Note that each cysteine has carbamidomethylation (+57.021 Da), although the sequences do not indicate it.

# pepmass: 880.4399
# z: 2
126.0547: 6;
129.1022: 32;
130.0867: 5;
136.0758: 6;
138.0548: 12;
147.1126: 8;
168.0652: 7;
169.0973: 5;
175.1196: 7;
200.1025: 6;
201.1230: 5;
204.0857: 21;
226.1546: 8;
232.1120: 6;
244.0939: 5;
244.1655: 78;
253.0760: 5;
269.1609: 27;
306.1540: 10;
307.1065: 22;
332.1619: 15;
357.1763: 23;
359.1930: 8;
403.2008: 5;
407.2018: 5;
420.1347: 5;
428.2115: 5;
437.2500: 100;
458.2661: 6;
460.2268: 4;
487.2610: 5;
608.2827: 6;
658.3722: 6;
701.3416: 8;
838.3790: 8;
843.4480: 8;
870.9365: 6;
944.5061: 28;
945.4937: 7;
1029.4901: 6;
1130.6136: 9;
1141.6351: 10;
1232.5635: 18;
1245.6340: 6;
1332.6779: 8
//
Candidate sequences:
1) LDQASDSVTGQTVVDPK, 99%
PTMs: none; Formula: C73H122N20O30; Monoisotopic mass: 1758.8636 Da; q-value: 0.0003; Protein match: Pre-mRNA-processing factor 6 (NEMVEDRAFT_v1g130381, A7SSX5); Position in protein: 247-263; Organism: Nematostella vectensis
Peak assignments:
* 129.1022 = y1-H2O
* 130.0867 = y1-NH3
* 147.1126 = y1
* 201.1230 = a2
* 226.1546 = y2-H2O
* 244.1655 = y2
* 357.1763 = b3
* 359.1930 = y3
* 428.2115 = b4
* 458.2661 = y4
* 658.3722 = y6
* 843.4480 = y8
* 944.5061 = y9
* 1130.6136 = y11
* 1245.6340 = y12
* 1332.6779 = y13

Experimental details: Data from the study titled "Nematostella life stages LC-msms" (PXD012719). Organism(s): Nematostella vectensis. Cleavage enzyme: trypsin. Spectrometer: Q Exactive. Peaks come from MaxQuant's processed lists, in which most multiply charged fragments are given as 1+.